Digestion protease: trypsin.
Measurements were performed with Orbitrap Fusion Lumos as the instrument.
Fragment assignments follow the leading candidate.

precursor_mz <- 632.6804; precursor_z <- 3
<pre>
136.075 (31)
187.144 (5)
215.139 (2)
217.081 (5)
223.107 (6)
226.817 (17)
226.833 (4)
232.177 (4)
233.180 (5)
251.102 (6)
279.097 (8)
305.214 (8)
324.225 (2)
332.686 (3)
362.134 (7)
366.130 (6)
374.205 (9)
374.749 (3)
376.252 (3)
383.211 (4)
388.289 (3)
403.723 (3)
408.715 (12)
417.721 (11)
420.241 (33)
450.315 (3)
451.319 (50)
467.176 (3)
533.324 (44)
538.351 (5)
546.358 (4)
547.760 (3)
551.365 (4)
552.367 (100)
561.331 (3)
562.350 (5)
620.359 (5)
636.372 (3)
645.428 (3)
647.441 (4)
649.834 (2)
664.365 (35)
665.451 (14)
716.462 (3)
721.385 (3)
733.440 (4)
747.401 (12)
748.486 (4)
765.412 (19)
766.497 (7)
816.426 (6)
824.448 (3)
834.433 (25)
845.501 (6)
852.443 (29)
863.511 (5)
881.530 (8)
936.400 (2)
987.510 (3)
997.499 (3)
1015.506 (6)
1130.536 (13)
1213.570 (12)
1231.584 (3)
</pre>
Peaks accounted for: [(451.319, "y1"), (552.367, "y2"), (665.451, "y3"), (766.497, "y4"), (881.530, "y5"), (420.241, "b1"), (533.324, "b2"), (664.365, "b3"), (765.412, "b4"), (852.443, "b5"), (1015.506, "b6"), (1130.536, "b7"), (1231.584, "b8"), (647.441, "y3-18"), (324.225, "y3-18^2+"), (748.486, "y4-18"), (374.749, "y4-18^2+"), (863.511, "y5-18"), (747.401, "b4-18"), (834.433, "b5-18"), (997.499, "b6-18"), (1213.570, "b8-18"), (636.372, "a3"), (824.448, "a5"), (987.510, "a6"), (187.144, "int. TL-28"), (215.139, "int. TL"), (217.081, "int. DT"), (223.107, "int. SY-28"), (251.102, "int. SY"), (279.097, "int. YD"), (366.130, "int. SYD"), (467.176, "int. TSYD"), (136.075, "immonium Y"), (305.214, "cleaved tag")]
Assignment: (tmtpro)-N(deam)LMTSYDTLTK(tmtpro)
Chance of being right: 99%
Modifications: a TMTpro tag on the N-terminus, deamidation on N1 and a TMTpro tag on K11 | Molecular formula: C71[13C]14H140N14[15N]4O27S | Mass error: -0.7 ppm | Share of listed intensity explained: 78% | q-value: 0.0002